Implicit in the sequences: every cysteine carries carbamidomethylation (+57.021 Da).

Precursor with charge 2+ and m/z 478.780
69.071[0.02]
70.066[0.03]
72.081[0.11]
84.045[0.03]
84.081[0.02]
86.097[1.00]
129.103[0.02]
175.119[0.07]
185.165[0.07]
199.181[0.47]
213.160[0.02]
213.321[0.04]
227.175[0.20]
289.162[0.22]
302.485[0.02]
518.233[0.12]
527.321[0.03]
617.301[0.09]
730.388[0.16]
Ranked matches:
- LIIVNDGGR 0.99
Modified residues: none
Elemental formula: C41H73N13O13
Theoretical neutral mass: 955.5451 Da
Matched intensity: 93%
Bonds covered: 5 of 8
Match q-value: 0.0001
Neutral mass: 955.545 Da
Order taken from the database: N5-D6
Peak assignments: immonium V (72.081), immonium L/I (86.097), y1 (175.119), internal-IV-CO (185.165), a2 (199.181), internal-IV (213.160), b2 (227.175), y3 (289.162), y5 (518.233), y6 (617.301), y7 (730.388)

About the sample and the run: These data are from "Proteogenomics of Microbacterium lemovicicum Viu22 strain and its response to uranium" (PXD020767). Sampled organism(s): Microbacterium sp. LEw-1055. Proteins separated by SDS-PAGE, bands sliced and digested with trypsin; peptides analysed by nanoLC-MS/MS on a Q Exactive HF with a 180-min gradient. The sample: strain: Viu22. Enzyme used for proteolysis: trypsin. Instrument of acquisition: Q Exactive HF.